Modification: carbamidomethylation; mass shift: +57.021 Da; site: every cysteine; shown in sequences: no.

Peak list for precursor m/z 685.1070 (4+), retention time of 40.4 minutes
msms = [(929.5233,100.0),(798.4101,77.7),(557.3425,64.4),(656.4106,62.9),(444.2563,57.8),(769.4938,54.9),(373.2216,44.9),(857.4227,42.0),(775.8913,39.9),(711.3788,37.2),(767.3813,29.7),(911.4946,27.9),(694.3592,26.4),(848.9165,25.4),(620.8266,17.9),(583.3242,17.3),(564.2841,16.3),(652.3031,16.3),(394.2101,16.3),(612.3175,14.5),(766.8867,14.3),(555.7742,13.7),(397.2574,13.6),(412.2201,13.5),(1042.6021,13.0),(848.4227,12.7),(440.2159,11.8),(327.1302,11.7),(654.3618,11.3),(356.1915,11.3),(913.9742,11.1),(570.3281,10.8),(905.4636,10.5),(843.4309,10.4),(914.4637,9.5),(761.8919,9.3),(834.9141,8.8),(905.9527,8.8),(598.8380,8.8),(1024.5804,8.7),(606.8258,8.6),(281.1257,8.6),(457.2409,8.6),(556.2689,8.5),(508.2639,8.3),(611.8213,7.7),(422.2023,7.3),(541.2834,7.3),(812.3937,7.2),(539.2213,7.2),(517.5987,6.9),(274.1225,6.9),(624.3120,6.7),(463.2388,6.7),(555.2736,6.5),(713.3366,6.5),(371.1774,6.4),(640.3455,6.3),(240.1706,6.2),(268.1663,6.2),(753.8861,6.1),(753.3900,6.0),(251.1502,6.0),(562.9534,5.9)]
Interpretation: QAKEERTFHIFYYLLSGAGEHLK [99%]
PTMs: none; Calculated monoisotopic mass: 2736.4024 Da; Error: -1.3 ppm; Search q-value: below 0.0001; Protein match: Myosin-9 (MYH9, P35579); Position in protein: 267-289; Measured neutral mass: 2736.399 Da; Order not fixed by the main ion series: Q1-E4, E5-T7, F8-H9, G19-E20, H21-K23
Labelled peaks: 397.26 is y3+; 583.32 is y5+; 654.36 is y6+; 711.38 is y7+; 356.19 is y7++; 798.41 is y8+; 911.49 is y9+; 1024.58 is y10+; 457.24 is b4+; 843.43 is b7+; 564.28 is b9++; 620.83 is b10++; 694.36 is b11++; 463.24 is b11+++; 775.89 is b12++; 517.60 is b12+++; 857.42 is b13++; 913.97 is b14++; 440.22 is b4-NH3+; 555.27 is b9-H2O++; 555.77 is b9-NH3++; 611.82 is b10-H2O++; 612.32 is b10-NH3++; 766.89 is b12-H2O++; 767.38 is b12-NH3++; 848.42 is b13-H2O++; 848.92 is b13-NH3++; 251.15 is int. HI

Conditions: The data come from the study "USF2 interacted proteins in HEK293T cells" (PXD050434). Source species: Homo sapiens. Recorded for this sample: strain: HEK293T; material: cells; genotype: overexpression of GFP-USF2; treatment: GFP-Trap pull-down (bait GFP-USF2); extract: GFP-Trap eluate. Enzyme: trypsin. Instrument used: Orbitrap Exploris 240. Fragmentation used: HCD.